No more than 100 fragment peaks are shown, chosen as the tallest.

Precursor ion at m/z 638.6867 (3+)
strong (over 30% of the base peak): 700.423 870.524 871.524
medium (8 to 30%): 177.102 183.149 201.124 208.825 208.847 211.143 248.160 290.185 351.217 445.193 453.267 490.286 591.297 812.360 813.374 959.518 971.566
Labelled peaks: {"y2": 248.160, "y4": 490.286, "y6": 700.423, "y8": 870.524, "y9": 971.566, "b2": 201.124, "b4": 445.193, "internal LP-CO": 183.149, "internal LP": 211.143, "internal PIIE": 453.267, "y8 M+1": 871.524}
Best match: LSDELGAGSLTGLPIIETK [0.90]
Formula: C84H144N20O30
Theoretical neutral mass: 1913.0357 Da
Precursor error: +1.3 ppm
Matched intensity: 70%
Bonds covered: 7 of 18
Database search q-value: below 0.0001
Protein: ATP synthase subunit alpha (atpA, A0A9R0P570)
Residues: 315-333
Observed mass: 1913.038 Da
Order not shown by the fragments: L1-S2, D3-E4, L5-L10, G12-L13, P14-I15, I16-E17, T18-K19

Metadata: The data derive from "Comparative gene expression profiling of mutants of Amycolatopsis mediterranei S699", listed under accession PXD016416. The sample was sourced from Amycolatopsis mediterranei S699. The sample: material: cells. The digest was prepared with trypsin. Spectra were acquired on Q Exactive.